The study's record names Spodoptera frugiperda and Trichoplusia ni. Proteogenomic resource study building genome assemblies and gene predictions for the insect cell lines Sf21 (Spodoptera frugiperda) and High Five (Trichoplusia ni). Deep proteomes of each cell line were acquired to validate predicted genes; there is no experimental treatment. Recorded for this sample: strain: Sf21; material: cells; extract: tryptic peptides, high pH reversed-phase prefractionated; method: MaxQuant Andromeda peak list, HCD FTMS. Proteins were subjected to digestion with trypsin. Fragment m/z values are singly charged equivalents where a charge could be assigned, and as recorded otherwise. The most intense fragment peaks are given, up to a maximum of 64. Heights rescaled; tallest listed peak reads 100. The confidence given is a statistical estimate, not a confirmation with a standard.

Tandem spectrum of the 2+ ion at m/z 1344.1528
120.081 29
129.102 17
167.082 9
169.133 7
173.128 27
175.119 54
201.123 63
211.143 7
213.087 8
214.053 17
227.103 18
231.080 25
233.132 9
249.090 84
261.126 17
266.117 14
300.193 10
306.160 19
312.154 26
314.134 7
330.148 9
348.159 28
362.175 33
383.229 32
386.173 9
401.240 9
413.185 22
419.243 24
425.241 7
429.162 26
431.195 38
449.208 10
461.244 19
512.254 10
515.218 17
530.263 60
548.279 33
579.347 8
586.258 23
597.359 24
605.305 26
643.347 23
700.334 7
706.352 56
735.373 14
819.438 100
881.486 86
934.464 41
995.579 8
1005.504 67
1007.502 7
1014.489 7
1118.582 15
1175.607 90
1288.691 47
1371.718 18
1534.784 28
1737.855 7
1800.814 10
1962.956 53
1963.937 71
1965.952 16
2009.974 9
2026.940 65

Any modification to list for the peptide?
Yes. Modification list: oxidation on M5 and oxidation on M12.

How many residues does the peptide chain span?
It contains 24 residues.

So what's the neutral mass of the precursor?
From (m/z − 1.00728) × 2 we get 2686.291 Da.

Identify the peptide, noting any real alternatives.
SLVTM[+15.9949]LPESDYM[+15.9949]LGLADLTGELMR (confidence 0.99)

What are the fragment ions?
175.119 y1 +R, 306.160 y2 +M, 419.243 y3 +L, 605.305 y5 +GE, 706.352 y6 +T, 819.438 y7 +L, 934.464 y8 +D, 1005.504 y9 +A, 1118.582 y10 +L, 1175.607 y11 +G, 1288.691 y12 +L, 2026.940 y18, 201.123 b2 +SL, 300.193 b3 +V, 401.240 b4 +T, 548.279 b5 +M[+15.9949], 1534.784 y14-CH4SO, 1962.956 y18-CH4SO, 383.229 b4-H2O, 530.263 b5-H2O, 597.359 b6-CH4SO, 643.347 b6-H2O, 1963.937 b18-H2O, 173.128 a2, 211.143 LP internal, 227.103 PE internal, 231.080 TM[+15.9949]-H2O internal, 233.132 M[+15.9949]L-CO internal, 249.090 TM[+15.9949] internal, 261.126 M[+15.9949]L internal, 314.134 PES internal, 330.148 VTM[+15.9949]-H2O internal, 348.159 VTM[+15.9949] internal, 362.175 TM[+15.9949]L internal, 429.162 PESD internal, 431.195 GELM internal, 461.244 LVTM[+15.9949] internal

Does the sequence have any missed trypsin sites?
Missed sites: 0.

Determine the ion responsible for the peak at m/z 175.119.
Peak m/z 175.119 -> y1: the last residue (R), charge 1+.

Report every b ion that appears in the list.
b2, b3, b4 and b5.

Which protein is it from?
SFRICE_000216 (SFRICE_000216, A0A2H1V346, Spodoptera frugiperda), residues 168 to 191; number of other genes with the same peptide: 1.